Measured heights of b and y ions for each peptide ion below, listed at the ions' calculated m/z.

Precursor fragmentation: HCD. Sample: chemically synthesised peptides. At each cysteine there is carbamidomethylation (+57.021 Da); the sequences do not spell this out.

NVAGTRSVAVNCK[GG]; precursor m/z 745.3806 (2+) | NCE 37
mz:214.119 ab:360 [b2+] / mz:261.156 ab:659 [y1+] / mz:285.156 ab:110 [b3+] / mz:421.186 ab:619 [y2+] / mz:535.229 ab:190 [y3+]
mz:599.326 ab:110 [b6+] / mz:634.298 ab:40 [y4+] / mz:686.358 ab:120 [b7+] / mz:688.359 ab:150 [y12++] / mz:785.426 ab:210 [b8+]
mz:856.464 ab:719 [b9+] / mz:955.532 ab:999 [b10+] / mz:1069.575 ab:599 [b11+] / mz:1148.584 ab:60 [y9+] / mz:1205.606 ab:160 [y10+]
mz:1229.606 ab:140 [b12+] / mz:1276.643 ab:360 [y11+]

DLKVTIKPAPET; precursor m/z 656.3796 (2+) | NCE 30
mz:120.066 ab:80 [y1+] / mz:229.118 ab:90 [b2+] / mz:249.108 ab:30 [y2+] / mz:346.161 ab:959 [y3+] / mz:357.213 ab:280 [b3+]
mz:417.198 ab:50 [y4+] / mz:448.284 ab:20 [b8++] / mz:456.282 ab:729 [b4+] / mz:483.803 ab:20 [b9++] / mz:514.251 ab:759 [y5+]
mz:532.329 ab:40 [b10++] / mz:542.324 ab:719 [y10++] / mz:557.329 ab:150 [b5+] / mz:596.850 ab:150 [b11++] / mz:598.866 ab:280 [y11++]
mz:642.346 ab:350 [y6+] / mz:670.413 ab:150 [b6+] / mz:755.430 ab:220 [y7+] / mz:798.508 ab:70 [b7+] / mz:856.477 ab:999 [y8+]
mz:895.561 ab:20 [b8+] / mz:955.546 ab:799 [y9+] / mz:966.598 ab:290 [b9+] / mz:1083.641 ab:110 [y10+] / mz:1192.694 ab:20 [b11+]

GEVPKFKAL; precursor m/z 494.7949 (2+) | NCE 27
mz:132.102 ab:70 [y1+] / mz:187.071 ab:480 [b2+] / mz:203.139 ab:110 [y2+] / mz:286.140 ab:200 [b3+] / mz:331.234 ab:40 [y3+]
mz:352.229 ab:440 [y6++] / mz:401.763 ab:300 [y7++] / mz:429.248 ab:130 [b8++] / mz:466.284 ab:20 [y8++] / mz:478.302 ab:60 [y4+]
mz:606.397 ab:50 [y5+] / mz:658.356 ab:40 [b6+] / mz:703.450 ab:999 [y6+] / mz:786.451 ab:80 [b7+] / mz:802.519 ab:80 [y7+]
mz:857.488 ab:30 [b8+]

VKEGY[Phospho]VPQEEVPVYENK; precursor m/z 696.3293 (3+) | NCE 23
mz:228.171 ab:20 [b2+] / mz:261.156 ab:30 [y2+] / mz:375.195 ab:390 [y6++] / mz:390.198 ab:20 [y3+] / mz:424.729 ab:50 [y7++]
mz:427.196 ab:10 [b7++] / mz:491.226 ab:80 [b8++] / mz:553.262 ab:70 [y4+] / mz:555.747 ab:130 [b9++] / mz:620.268 ab:470 [b10++]
mz:652.330 ab:20 [y5+] / mz:657.264 ab:90 [b5+] / mz:666.328 ab:250 [y11++] / mz:669.802 ab:170 [b11++] / mz:715.862 ab:30 [y12++]
mz:749.383 ab:999 [y6+] / mz:756.333 ab:440 [b6+] / mz:848.451 ab:120 [y7+] / mz:853.386 ab:20 [b7+] / mz:977.494 ab:110 [y8+]
mz:981.444 ab:100 [b8+] / mz:1106.536 ab:110 [y9+] / mz:1110.487 ab:40 [b9+] / mz:1239.529 ab:140 [b10+] / mz:1338.598 ab:110 [b11+]

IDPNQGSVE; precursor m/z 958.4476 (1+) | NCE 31
mz:148.060 ab:20 [y1+] / mz:247.129 ab:50 [y2+] / mz:326.171 ab:20 [b3+] / mz:334.161 ab:20 [y3+] / mz:391.182 ab:20 [y4+]
mz:440.214 ab:80 [b4+] / mz:519.241 ab:230 [y5+] / mz:568.273 ab:250 [b5+] / mz:625.294 ab:130 [b6+] / mz:633.284 ab:70 [y6+]
mz:712.326 ab:320 [b7+] / mz:730.337 ab:999 [y7+] / mz:811.394 ab:130 [b8+] / mz:845.364 ab:60 [y8+]

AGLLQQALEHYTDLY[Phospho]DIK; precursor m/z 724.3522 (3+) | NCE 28
mz:129.066 ab:30 [b2+] / mz:147.113 ab:140 [y1+] / mz:242.150 ab:999 [b3+] / mz:260.197 ab:460 [y2+] / mz:355.234 ab:200 [b4+]
mz:483.293 ab:90 [b5+] / mz:618.253 ab:50 [y4+] / mz:624.271 ab:150 [y9++] / mz:731.338 ab:140 [y5+] / mz:745.334 ab:230 [y11++]
mz:780.853 ab:300 [y12++] / mz:844.882 ab:200 [y13++] / mz:846.365 ab:100 [y6+] / mz:908.911 ab:340 [y14++] / mz:947.412 ab:200 [y7+]
mz:956.430 ab:50 [b16++] / mz:965.453 ab:719 [y15++] / mz:1050.506 ab:50 [y17++] / mz:1110.475 ab:130 [y8+] / mz:1247.534 ab:90 [y9+]
mz:1376.577 ab:40 [y10+]

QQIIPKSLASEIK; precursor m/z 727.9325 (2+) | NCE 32
mz:147.113 ab:140 [y1+] / mz:257.124 ab:310 [b2+] / mz:260.197 ab:170 [y2+] / mz:370.208 ab:280 [b3+] / mz:389.239 ab:20 [y3+]
mz:438.263 ab:60 [y8++] / mz:476.271 ab:70 [y4+] / mz:483.293 ab:50 [b4+] / mz:486.790 ab:150 [y9++] / mz:543.332 ab:30 [y10++]
mz:547.309 ab:70 [y5+] / mz:599.874 ab:10 [y11++] / mz:660.393 ab:40 [y6+] / mz:747.425 ab:130 [y7+] / mz:875.520 ab:40 [y8+]
mz:972.572 ab:999 [y9+] / mz:1085.656 ab:180 [y10+] / mz:1195.668 ab:20 [b11+] / mz:1198.741 ab:140 [y11+]

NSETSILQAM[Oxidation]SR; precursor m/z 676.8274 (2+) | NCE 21
mz:202.082 ab:304 [b2+] / mz:262.151 ab:87 [y2+] / mz:331.125 ab:304 [b3+] / mz:409.186 ab:87 [y3+] / mz:432.173 ab:174 [b4+]
mz:480.223 ab:348 [y4+] / mz:511.769 ab:87 [y9++] / mz:576.290 ab:174 [y10++] / mz:608.282 ab:478 [y5+] / mz:632.289 ab:130 [b6+]
mz:721.366 ab:999 [y6+] / mz:745.373 ab:130 [b7+] / mz:834.450 ab:304 [y7+] / mz:873.431 ab:130 [b8+] / mz:921.482 ab:391 [y8+]
mz:944.468 ab:87 [b9+] / mz:1022.530 ab:521 [y9+] / mz:1091.504 ab:87 [b10+] / mz:1151.573 ab:130 [y10+]

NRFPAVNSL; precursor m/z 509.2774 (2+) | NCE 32
mz:132.102 ab:160 [y1+] / mz:219.134 ab:410 [y2+] / mz:258.140 ab:40 [b4++] / mz:271.151 ab:160 [b2+] / mz:293.658 ab:40 [b5++]
mz:333.177 ab:60 [y3+] / mz:343.193 ab:30 [b6++] / mz:400.214 ab:50 [b7++] / mz:418.220 ab:230 [b3+] / mz:443.730 ab:70 [b8++]
mz:515.273 ab:20 [b4+] / mz:586.310 ab:939 [b5+] / mz:600.335 ab:20 [y6+] / mz:685.378 ab:999 [b6+] / mz:747.404 ab:10 [y7+]
mz:799.421 ab:589 [b7+] / mz:886.453 ab:130 [b8+]

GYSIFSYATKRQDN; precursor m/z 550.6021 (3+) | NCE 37
mz:133.061 ab:340 [y1+] / mz:221.092 ab:679 [b2+] / mz:248.088 ab:50 [y2+] / mz:308.124 ab:300 [b3+] / mz:416.717 ab:160 [y7++]
mz:498.249 ab:310 [y8++] / mz:532.247 ab:250 [y4+] / mz:541.765 ab:689 [y9++] / mz:615.299 ab:999 [y10++] / mz:660.342 ab:330 [y5+]
mz:671.841 ab:150 [y11++] / mz:715.357 ab:350 [y12++] / mz:761.390 ab:689 [y6+] / mz:832.427 ab:849 [y7+] / mz:995.490 ab:430 [y8+]
mz:1082.522 ab:679 [y9+] / mz:1229.591 ab:390 [y10+]

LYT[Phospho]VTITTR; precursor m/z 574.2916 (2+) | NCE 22
mz:175.119 ab:30 [y1+] / mz:276.167 ab:40 [y2+] / mz:277.155 ab:390 [b2+] / mz:377.214 ab:210 [y3+] / mz:458.169 ab:240 [b3+]
mz:490.298 ab:220 [y4+] / mz:517.750 ab:240 [y8++] / mz:557.237 ab:80 [b4+] / mz:591.346 ab:999 [y5+] / mz:658.285 ab:80 [b5+]
mz:690.414 ab:290 [y6+] / mz:771.369 ab:20 [b6+] / mz:871.428 ab:539 [y7+] / mz:872.417 ab:170 [b7+] / mz:1034.492 ab:80 [y8+]

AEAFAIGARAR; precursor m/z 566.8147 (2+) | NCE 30
mz:175.119 ab:250 [y1+] / mz:201.087 ab:320 [b2+] / mz:246.156 ab:50 [y2+] / mz:265.662 ab:30 [y5++] / mz:272.124 ab:380 [b3+]
mz:322.204 ab:60 [y6++] / mz:357.722 ab:70 [y7++] / mz:419.193 ab:120 [b4+] / mz:431.256 ab:160 [y8++] / mz:466.775 ab:999 [y9++]
mz:490.230 ab:160 [b5+] / mz:530.316 ab:240 [y5+] / mz:531.296 ab:130 [y10++] / mz:603.314 ab:50 [b6+] / mz:643.400 ab:180 [y6+]
mz:714.437 ab:190 [y7+] / mz:861.505 ab:60 [y8+] / mz:887.473 ab:50 [b9+] / mz:932.542 ab:60 [y9+] / mz:958.510 ab:90 [b10+]